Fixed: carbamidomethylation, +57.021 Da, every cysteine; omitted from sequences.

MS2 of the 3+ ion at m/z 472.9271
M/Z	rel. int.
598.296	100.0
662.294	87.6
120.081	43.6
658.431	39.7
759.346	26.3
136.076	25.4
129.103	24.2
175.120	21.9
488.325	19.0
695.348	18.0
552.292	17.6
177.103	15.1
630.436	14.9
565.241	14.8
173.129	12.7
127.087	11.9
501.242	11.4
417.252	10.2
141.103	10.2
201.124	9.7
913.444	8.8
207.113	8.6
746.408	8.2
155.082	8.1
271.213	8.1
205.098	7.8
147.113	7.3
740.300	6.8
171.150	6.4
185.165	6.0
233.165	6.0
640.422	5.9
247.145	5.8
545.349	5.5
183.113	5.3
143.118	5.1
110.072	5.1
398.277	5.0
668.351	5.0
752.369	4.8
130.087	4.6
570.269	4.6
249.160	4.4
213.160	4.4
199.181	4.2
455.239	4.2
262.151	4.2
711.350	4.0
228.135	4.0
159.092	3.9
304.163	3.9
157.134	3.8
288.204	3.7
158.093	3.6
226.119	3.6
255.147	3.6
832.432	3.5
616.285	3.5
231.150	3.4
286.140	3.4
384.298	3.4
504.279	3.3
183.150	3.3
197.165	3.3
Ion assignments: 175.120 (y1), 565.241 (y5), 662.294 (y6), 759.346 (y7), 488.325 (b4), 658.431 (b6), 158.093 (y1-NH3), 501.242 (y5-CH4SO), 598.296 (y6-CH4SO), 695.348 (y7-CH4SO), 752.369 (y8-CH4SO), 640.422 (b6-H2O), 504.279 (b10-NH3²⁺), 630.436 (a6), 417.252 (internal VFIG), 120.081 (F immonium)
Putative peptide: KIVFIGPPGS(+27.99)AM(+15.99)R
Estimated confidence: 40%
Competing matches: anything else [60%]
Observed mass: 1415.759 Da

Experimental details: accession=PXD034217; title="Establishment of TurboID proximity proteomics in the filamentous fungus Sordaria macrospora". This sample is of Sordaria macrospora origin. Sample conditions: material: mycelium; medium: Sordaria Westergaard's medium with 50 nM biotin and 40 mg/L arginine; time: 4 days growth; treatment: biotin boost 10 µM, 30 min; extract: biotin affinity purification (Strep-Tactin). Digest: trypsin. The measurements were made on Q Exactive HF. The software merged each recognised isotope cluster into one peak at charge 1.